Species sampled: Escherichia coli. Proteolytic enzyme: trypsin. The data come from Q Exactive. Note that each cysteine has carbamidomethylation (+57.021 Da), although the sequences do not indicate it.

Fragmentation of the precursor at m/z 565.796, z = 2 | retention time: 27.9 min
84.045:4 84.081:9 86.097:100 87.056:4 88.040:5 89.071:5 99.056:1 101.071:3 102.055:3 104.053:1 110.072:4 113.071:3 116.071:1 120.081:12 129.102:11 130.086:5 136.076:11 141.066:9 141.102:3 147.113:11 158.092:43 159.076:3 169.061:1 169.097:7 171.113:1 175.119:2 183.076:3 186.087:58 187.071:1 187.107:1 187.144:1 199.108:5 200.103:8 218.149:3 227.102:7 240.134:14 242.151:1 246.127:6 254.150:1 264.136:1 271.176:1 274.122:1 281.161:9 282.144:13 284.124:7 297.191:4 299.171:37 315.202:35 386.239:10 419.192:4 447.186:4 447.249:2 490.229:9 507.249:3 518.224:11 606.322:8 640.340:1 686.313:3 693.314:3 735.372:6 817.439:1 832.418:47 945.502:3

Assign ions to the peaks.
147.113 = y1 +K, 218.149 = y2 +A, 315.202 = y3 +P, 386.239 = y4 +A, 606.322 = y6 +GY, 735.372 = y7 +E, 832.418 = y8 +P, 945.502 = y9 +L, 186.087 = b2 +NA, 299.171 = b3 +L, 129.102 = y1-H2O, 130.086 = y1-NH3, 297.191 = y3-H2O, 169.061 = b2-NH3, 281.161 = b3-H2O, 282.144 = b3-NH3, 87.056 = a1, 158.092 = a2, 271.176 = a3, 141.102 = int(AP-CO), 159.076 = int(EG-CO), 169.097 = int(AP), 187.071 = int(EG), 199.108 = int(PE-CO), 227.102 = int(PE), 240.134 = int(APA), 284.124 = int(PEG), 447.186 = int(PEGY), 518.224 = int(PEGYA), 84.045 = imm(E-H2O), 84.081 = imm(K-NH3), 86.097 = imm(L/I), 102.055 = imm(E), 136.076 = imm(Y)

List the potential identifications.
NALPEGYAPAK [confident]

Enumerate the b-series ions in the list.
b2 and b3.

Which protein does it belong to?
Phosphodiesterase YfcE (yfcE, P67097), residues 45 to 55 (not unique: other genes encoding it, 1).

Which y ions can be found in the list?
y1, y2, y3, y4, y6, y7, y8 and y9.